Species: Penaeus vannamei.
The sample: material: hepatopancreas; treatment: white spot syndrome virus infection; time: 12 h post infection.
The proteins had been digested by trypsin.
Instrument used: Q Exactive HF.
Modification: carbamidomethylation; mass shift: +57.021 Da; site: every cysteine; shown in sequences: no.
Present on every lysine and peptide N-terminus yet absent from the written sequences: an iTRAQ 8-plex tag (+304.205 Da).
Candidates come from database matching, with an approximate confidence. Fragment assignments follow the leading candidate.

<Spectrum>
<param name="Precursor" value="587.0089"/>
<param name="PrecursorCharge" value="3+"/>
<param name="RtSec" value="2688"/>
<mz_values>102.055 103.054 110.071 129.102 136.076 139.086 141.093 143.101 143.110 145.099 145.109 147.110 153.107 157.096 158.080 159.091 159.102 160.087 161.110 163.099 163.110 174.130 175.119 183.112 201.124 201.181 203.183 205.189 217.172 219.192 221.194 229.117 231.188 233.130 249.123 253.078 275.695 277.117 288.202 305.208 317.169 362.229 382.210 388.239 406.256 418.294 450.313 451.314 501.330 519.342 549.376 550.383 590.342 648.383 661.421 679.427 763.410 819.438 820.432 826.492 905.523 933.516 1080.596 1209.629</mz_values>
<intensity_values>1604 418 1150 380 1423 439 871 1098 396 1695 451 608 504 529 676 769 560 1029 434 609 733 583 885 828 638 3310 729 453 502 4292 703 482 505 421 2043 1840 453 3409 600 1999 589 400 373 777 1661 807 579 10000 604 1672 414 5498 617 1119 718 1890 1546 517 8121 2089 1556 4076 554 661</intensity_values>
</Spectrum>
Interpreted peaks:
- 451.314: y1 +K
- 550.383: y2 +V
- 275.695: y2++
- 679.427: y3 +E
- 826.492: y4 +F
- 406.256: b1 +T
- 519.342: b2 +I
- 648.383: b3 +E
- 763.410: b4 +D
- 820.432: b5 +G
- 933.516: b6 +I
- 1209.629: b8 +FE
- 661.421: y3-H2O
- 501.330: b2-H2O
- 905.523: a6
- 201.124: int. EV-CO
- 229.117: int. EV
- 249.123: int. FE-CO
- 277.117: int. FE
- 102.055: imm E
Best match: TIEDGIFEVK
Assignment confidence: confident, 99%
Could also be: n/a
PTMs: only the fixed ones
Formula: C66[13C]14H131N17[15N]2O24
Precursor mass error: +1.4 ppm
Explained intensity: 57%
Measured neutral mass: 1758.005 Da
Order not shown by the fragments: none